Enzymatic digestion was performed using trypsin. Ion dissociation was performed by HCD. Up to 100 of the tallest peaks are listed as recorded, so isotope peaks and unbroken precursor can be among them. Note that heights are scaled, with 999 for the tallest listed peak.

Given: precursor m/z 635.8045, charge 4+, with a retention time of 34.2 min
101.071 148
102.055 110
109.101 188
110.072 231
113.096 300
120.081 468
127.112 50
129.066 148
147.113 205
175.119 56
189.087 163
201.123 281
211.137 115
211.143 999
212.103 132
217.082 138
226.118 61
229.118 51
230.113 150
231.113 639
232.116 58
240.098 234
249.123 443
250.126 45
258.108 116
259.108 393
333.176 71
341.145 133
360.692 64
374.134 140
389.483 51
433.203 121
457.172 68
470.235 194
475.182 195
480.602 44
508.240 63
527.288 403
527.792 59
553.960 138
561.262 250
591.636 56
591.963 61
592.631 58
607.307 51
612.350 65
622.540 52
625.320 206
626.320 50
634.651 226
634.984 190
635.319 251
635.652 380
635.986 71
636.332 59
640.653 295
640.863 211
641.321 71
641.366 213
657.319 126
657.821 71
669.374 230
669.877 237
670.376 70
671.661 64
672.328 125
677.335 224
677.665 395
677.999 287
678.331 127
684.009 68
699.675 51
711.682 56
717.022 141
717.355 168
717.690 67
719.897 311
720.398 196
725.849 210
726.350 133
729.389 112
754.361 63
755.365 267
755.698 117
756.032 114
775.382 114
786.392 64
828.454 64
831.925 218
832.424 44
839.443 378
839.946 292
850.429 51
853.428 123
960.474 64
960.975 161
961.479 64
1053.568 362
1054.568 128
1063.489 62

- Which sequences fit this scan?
  EFDTQEQLVHHINNDHIHGEK, 99%

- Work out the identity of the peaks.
  147.113: y1+
333.176: y3+
470.235: y4+
360.692: y6++
1063.489: y9+
657.319: y11++
725.849: y12++
775.382: y13++
831.925: y14++
960.474: y16++
640.653: y16+++
717.022: y18+++
755.365: y19+++
259.108: b2-H2O+
374.134: b3-H2O+
475.182: b4-H2O+
102.055: a1+
249.123: a2+
101.071: immonium Q
110.072: immonium H
120.081: immonium F
250.126: a2+ M+1
657.821: y11++ M+1
717.355: y18+++ M+1
717.690: y18+++ M+2
726.350: y12++ M+1
755.698: y19+++ M+1
756.032: y19+++ M+2
832.424: y14++ M+1

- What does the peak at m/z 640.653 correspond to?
  The peak at m/z 640.653 comes from y16+++, that is, the last 16 residues (EQLVHHINNDHIHGEK), charge 3+.

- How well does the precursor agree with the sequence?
  The deviation from the calculated m/z of 635.8033 is +1.9 ppm.

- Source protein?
  Transcriptional activator GLI3 (GLI3, P10071), residues 490 to 510.

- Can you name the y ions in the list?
  y1, y3, y4, y6, y9, y11, y12, y13, y14, y16, y18 and y19.